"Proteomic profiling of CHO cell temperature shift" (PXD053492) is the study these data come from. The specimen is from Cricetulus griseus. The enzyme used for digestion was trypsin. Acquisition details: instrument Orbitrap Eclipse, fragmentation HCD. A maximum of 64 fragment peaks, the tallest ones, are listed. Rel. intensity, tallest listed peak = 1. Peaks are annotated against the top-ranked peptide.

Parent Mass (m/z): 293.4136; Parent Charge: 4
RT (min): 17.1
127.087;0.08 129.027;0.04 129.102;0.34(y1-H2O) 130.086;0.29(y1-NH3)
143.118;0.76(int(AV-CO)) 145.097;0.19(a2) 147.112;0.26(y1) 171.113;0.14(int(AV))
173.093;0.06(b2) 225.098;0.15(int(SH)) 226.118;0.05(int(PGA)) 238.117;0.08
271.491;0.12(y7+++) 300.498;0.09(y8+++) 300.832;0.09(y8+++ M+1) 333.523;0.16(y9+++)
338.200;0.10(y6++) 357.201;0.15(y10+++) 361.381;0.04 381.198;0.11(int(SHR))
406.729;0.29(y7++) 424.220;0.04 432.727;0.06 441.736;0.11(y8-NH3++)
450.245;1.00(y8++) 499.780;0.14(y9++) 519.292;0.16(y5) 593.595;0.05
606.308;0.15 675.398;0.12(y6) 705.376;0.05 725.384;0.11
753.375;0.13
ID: TAVSHRPGAFK (prob. 0.99)
PTMs: none; Molecular formula: C52H83N17O14; Intensity explained: 85%; Backbone bonds with an ion: 7 of 10; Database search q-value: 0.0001; Taxon: Cricetulus griseus; Precursor neutral mass: 1169.625 Da; Stretches of unproven order: P7-F10